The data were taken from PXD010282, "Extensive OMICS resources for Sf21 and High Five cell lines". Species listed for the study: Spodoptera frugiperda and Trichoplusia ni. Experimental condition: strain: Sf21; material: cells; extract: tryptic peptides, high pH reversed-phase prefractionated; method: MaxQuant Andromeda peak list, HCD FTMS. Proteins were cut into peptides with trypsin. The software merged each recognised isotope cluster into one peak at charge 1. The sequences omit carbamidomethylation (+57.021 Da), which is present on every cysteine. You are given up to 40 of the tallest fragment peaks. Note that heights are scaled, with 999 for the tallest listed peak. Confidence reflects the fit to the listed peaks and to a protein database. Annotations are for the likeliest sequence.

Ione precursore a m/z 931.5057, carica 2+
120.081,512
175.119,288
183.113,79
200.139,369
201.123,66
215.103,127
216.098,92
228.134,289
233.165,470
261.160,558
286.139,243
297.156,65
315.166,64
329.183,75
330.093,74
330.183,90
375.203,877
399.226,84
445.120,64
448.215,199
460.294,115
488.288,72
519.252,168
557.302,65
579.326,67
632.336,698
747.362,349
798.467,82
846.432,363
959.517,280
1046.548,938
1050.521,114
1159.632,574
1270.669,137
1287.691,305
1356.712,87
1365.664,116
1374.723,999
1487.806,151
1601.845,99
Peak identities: y1 +R (175.119) | y4 +GSE (448.215) | y5 +A (519.252) | y6 +L (632.336) | y7 +D (747.362) | y8 +V (846.432) | y9 +L (959.517) | y10 +S (1046.548) | y11 +L (1159.632) | y12 +Q (1287.691) | y13 +S (1374.723) | y14 +I (1487.806) | y15 +N (1601.845) | b2 +FL (261.160) | b3 +N (375.203) | b4 +I (488.288) | y12-NH3 (1270.669) | y13-H2O (1356.712) | a2 (233.165) | a4 (460.294) | int. IS-H2O (183.113) | int. LN-CO (200.139) | int. IS (201.123) | int. VD (215.103) | int. SQ (216.098) | int. LN (228.134) | int. NIS-H2O (297.156) | int. NIS (315.166) | int. ISQ (329.183) | int. VDLA (399.226) | immonium F (120.081)
Likeliest peptide: FLNISQLSLVDLAGSER - 99%
Precursor mass error: +1.2 ppm
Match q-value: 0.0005
Order taken from the database: F1-L2, G14-E16